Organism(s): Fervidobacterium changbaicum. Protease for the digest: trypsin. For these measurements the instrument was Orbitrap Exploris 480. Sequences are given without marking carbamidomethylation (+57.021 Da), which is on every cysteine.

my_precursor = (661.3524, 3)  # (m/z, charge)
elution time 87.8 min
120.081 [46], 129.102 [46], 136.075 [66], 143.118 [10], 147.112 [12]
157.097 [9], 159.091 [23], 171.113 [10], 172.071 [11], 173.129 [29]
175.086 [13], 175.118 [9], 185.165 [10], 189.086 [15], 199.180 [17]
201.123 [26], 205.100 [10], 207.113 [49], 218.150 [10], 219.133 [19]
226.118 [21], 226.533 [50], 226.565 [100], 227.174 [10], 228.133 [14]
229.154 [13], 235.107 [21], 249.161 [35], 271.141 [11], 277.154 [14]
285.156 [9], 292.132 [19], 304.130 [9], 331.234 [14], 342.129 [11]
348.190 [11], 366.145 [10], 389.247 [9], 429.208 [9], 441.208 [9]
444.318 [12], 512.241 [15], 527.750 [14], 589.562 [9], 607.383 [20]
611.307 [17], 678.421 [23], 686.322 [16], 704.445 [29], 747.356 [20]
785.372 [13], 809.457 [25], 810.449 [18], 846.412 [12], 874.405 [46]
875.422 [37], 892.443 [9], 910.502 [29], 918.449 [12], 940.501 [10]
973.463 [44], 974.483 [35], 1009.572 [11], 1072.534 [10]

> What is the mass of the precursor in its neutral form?
It is 1981.035 Da, since (m/z − 1.00728) × 3 gives that value.

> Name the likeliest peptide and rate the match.
TSVSGHSFAVVTMAYLIAK
ID confidence: confident, 99%

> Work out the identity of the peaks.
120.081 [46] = imm. F, 129.102 [46] = y1-H2O, 136.075 [66] = imm. Y, 143.118 [10] = ?, 147.112 [12] = y1
157.097 [9] = ?, 159.091 [23] = ?, 171.113 [10] = ?, 172.071 [11] = ?, 173.129 [29] = ?
175.086 [13] = ?, 175.118 [9] = ?, 185.165 [10] = ?, 189.086 [15] = b2, 199.180 [17] = ?
201.123 [26] = y2-NH3, 205.100 [10] = ?, 207.113 [49] = ?, 218.150 [10] = y2, 219.133 [19] = ?
226.118 [21] = ?, 226.533 [50] = ?, 226.565 [100] = ?, 227.174 [10] = ?, 228.133 [14] = ?
229.154 [13] = ?, 235.107 [21] = ?, 249.161 [35] = ?, 271.141 [11] = ?, 277.154 [14] = ?
285.156 [9] = ?, 292.132 [19] = ?, 304.130 [9] = internal TMA, 331.234 [14] = y3, 342.129 [11] = ?
348.190 [11] = internal AYL, 366.145 [10] = internal MAY, 389.247 [9] = ?, 429.208 [9] = ?, 441.208 [9] = ?
444.318 [12] = y4, 512.241 [15] = ?, 527.750 [14] = ?, 589.562 [9] = ?, 607.383 [20] = y5
611.307 [17] = ?, 678.421 [23] = y6, 686.322 [16] = ?, 704.445 [29] = ?, 747.356 [20] = ?
785.372 [13] = ?, 809.457 [25] = y7, 810.449 [18] = ?, 846.412 [12] = a9, 874.405 [46] = b9
875.422 [37] = ?, 892.443 [9] = ?, 910.502 [29] = y8, 918.449 [12] = ?, 940.501 [10] = ?
973.463 [44] = b10, 974.483 [35] = ?, 1009.572 [11] = y9, 1072.534 [10] = b11

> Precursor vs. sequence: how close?
Calculated m/z: 661.3520; error: +0.5 ppm.

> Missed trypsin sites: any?
Zero missed sites.

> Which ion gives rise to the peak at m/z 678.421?
For m/z 678.421, the assignment is y6: the last 6 residues (AYLIAK), charge 1+.